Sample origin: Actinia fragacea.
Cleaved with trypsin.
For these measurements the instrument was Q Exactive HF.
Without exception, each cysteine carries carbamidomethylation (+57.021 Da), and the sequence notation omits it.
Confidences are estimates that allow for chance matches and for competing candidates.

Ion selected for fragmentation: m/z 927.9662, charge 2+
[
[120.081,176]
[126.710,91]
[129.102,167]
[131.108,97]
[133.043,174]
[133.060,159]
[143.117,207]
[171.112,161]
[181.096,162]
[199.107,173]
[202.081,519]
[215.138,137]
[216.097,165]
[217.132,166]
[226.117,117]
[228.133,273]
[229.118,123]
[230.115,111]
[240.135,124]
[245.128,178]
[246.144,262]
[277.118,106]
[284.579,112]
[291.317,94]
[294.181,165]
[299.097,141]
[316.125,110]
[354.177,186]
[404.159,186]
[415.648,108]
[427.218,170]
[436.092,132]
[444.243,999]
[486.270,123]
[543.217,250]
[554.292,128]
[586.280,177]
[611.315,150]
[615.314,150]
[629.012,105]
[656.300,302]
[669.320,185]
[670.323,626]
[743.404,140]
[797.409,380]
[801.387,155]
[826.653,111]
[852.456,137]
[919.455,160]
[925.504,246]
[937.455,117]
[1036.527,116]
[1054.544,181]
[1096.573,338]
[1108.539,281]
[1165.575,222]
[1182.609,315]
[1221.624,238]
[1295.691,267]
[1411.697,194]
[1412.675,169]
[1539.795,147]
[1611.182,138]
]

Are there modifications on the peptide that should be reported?
No.

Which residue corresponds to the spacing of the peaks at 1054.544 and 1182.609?
Spacing 128.065 -> glutamine (Q), residue mass 128.059.

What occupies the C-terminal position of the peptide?
It is asparagine (N).

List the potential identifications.
SNNPFLQEKPQQPTLN
ID confidence: 90%

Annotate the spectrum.
120.081: imm. F
133.060: y1
171.112: PT-CO internal
181.096: PT-H2O internal
199.107: PT internal
202.081: b2
215.138: TL internal
217.132: PF-CO internal
226.117: PQ internal
228.133: y2-H2O
229.118: y2-NH3
245.128: PF internal
246.144: y2
299.097: b3-NH3
316.125: b3
354.177: PQQ internal
427.218: y4-NH3
444.243: y4
486.270: PFLQ internal
543.217: b5-NH3
554.292: y5-H2O
615.314: PFLQE internal
656.300: b6-NH3
743.404: PFLQEK internal
797.409: y7
801.387: b7
919.455: parent-NH3++
925.504: y8
1036.527: y9-H2O
1054.544: y9
1165.575: y10-NH3
1182.609: y10
1295.691: y11
1411.697: b12
1539.795: y13